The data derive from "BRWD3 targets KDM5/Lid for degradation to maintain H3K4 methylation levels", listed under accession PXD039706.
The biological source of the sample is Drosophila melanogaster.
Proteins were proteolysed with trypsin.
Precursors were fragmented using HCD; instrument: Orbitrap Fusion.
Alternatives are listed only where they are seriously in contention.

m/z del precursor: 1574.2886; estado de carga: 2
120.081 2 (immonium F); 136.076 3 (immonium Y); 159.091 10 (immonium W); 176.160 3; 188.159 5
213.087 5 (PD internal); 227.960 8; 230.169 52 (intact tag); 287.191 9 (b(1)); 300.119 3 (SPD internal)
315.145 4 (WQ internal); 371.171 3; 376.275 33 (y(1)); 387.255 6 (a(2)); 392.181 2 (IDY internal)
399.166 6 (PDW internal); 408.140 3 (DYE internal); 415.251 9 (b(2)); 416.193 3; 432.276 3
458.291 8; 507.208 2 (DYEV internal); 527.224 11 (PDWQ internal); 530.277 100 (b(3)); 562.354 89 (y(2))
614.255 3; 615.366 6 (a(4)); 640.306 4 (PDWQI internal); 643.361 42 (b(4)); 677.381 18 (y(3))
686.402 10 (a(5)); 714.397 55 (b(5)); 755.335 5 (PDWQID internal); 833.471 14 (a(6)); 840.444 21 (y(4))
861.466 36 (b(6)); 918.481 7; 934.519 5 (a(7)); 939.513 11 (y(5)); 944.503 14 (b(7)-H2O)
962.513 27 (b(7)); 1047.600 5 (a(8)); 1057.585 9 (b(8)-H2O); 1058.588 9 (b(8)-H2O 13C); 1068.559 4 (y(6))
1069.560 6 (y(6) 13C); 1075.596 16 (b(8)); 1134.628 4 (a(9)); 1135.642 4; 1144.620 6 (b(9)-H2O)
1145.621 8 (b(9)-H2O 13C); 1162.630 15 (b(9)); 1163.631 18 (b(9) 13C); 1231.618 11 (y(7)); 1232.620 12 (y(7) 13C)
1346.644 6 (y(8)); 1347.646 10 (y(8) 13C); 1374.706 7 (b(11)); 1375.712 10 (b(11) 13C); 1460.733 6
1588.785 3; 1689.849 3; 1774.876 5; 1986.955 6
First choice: [TMT6plex]-GQDLAFTLSPDWQIDYEVYDWK[TMT6plex]
Posterior probability: 0.99
Mass error: -0.5 ppm; Share of listed intensity explained: 92%; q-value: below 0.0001; Protein: Elongation factor 1-gamma (eEF1gamma, Q9NJH0); Position in protein: 374-395; Protein's organism: Drosophila melanogaster